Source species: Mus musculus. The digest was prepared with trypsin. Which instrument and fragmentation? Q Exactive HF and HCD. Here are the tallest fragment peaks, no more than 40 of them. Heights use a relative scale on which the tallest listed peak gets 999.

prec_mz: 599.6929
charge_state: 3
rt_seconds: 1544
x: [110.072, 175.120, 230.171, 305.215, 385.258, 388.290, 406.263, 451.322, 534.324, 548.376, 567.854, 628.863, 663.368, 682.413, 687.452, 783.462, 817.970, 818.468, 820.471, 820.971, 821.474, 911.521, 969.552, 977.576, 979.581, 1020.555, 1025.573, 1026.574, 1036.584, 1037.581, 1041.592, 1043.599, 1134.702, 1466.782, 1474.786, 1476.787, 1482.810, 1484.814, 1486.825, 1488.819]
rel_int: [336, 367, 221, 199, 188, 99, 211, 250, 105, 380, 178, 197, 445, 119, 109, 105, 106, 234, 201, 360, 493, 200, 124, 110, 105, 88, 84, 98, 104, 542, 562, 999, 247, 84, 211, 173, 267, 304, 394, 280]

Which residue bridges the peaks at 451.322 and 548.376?
Gap 97.054: proline (P), residue mass 97.053.

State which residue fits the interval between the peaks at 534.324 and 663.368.
Subtraction gives 129.044, which matches the residue mass of glutamate (E) (129.043).

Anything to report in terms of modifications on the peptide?
Yes, this peptide has a TMTpro tag on the N-terminus and a TMTpro tag on K10.

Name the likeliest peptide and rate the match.
(tmtpro)-TQEPFSVRPK(tmtpro)
Assignment confidence: confident

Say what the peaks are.
b(3): 663.368
y(2): 548.376
y(1): 451.322
y(7): 1134.702
b(1): 406.263
intact tag: 305.215
y(7)²⁺: 567.854
y(3)-NH3: 687.452
b(2): 534.324

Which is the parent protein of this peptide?
mRNA-capping enzyme (Rngtt, O55236), residues 404 to 413.

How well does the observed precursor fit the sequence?
The theoretical m/z is 599.6887, which gives an error of +7.1 ppm.

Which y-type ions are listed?
y1, y2 and y7.